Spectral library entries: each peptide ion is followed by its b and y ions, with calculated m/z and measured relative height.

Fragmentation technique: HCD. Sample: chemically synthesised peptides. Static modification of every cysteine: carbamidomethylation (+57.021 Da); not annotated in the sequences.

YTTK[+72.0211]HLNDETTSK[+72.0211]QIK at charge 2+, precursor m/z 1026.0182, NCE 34
(147.11 | 39) = y1;
(260.20 | 44) = y2;
(265.12 | 33) = b2;
(388.26 | 32) = y3;
(588.37 | 22) = y4;
(675.40 | 52) = y5;
(703.34 | 51) = b5;
(743.38 | 51) = y12^2;
(776.45 | 42) = y6;
(816.43 | 50) = b6;
(843.44 | 24) = y13^2;
(877.50 | 20) = y7;
(893.96 | 18) = y14^2;
(930.47 | 20) = b7;
(1006.54 | 34) = y8;
(1045.49 | 42) = b8;
(1121.57 | 39) = y9;
(1174.54 | 24) = b9;
(1235.61 | 88) = y10;
(1348.70 | 100) = y11;
(1463.66 | 29) = b12;
(1485.75 | 67) = y12

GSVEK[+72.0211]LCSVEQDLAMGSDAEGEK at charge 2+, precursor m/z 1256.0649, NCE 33
(147.11 | 20) = y1;
(333.18 | 42) = y3;
(573.29 | 27) = b5;
(792.34 | 70) = y8;
(923.38 | 100) = y9;
(994.41 | 63) = y10;
(1107.50 | 38) = y11;
(1222.53 | 35) = y12;
(1479.63 | 49) = y14

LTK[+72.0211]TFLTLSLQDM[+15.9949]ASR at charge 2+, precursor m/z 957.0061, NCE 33
(175.12 | 20) = y1;
(215.14 | 10) = b2;
(262.15 | 6) = y2;
(333.19 | 15) = y3;
(415.26 | 20) = b3;
(480.22 | 26) = y4;
(516.30 | 18) = b4;
(595.25 | 16) = y5;
(663.37 | 13) = b5;
(723.31 | 25) = y6;
(776.46 | 6) = b6;
(836.39 | 21) = y7;
(877.50 | 4) = b7;
(923.43 | 81) = y8;
(1036.51 | 53) = y9;
(1137.56 | 100) = y10;
(1250.64 | 48) = y11;
(1397.71 | 37) = y12;
(1498.76 | 35) = y13;
(1698.87 | 3) = y14